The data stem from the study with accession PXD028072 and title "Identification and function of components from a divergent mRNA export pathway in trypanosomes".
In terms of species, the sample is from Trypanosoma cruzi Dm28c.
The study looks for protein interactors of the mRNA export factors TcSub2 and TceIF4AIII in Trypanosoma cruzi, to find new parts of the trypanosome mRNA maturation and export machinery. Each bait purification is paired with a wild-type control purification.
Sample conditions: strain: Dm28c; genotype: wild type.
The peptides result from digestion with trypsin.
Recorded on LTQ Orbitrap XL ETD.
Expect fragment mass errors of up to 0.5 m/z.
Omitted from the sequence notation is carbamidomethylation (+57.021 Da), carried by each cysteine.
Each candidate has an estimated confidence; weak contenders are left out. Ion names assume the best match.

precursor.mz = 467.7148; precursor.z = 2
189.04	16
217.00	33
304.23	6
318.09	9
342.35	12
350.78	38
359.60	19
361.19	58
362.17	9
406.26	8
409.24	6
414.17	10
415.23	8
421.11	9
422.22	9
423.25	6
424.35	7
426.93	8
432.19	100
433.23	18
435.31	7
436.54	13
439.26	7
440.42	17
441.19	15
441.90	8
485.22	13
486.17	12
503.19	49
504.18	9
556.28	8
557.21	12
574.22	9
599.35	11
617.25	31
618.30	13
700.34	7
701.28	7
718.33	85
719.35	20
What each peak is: 432.19 (y4); 718.33 (y7); 361.19 (y3); 503.19 (y5); 217.00 (b2); 617.25 (y6); 719.35 (y7+i); 359.60 (y7(2+)); 433.23 (y4+i); 189.04 (a2); 618.30 (y6+i); 485.22 (y5-H2O or b5-H2O); 557.21 (b6-NH3); 414.17 (b4-H2O or y4-H2O); 318.09 (b3); 504.18 (y5+i); 574.22 (b6); 362.17 (y3+i); 556.28 (b6-H2O); 701.28 (y7-NH3); 700.34 (y7-H2O); 424.35 (y8(2+)); 304.23 (y2)
Top candidate: SETNAAGER
ID confidence: 0.99
Mods: none
Formula: C35H59N13O17
Monoisotopic mass: 933.4152 Da
Intensity explained: 74%
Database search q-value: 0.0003
Protein match: Elongation factor 2 (TCDM_01229, V5DRS6)
Residues: 258-266
Precursor neutral mass: 933.415 Da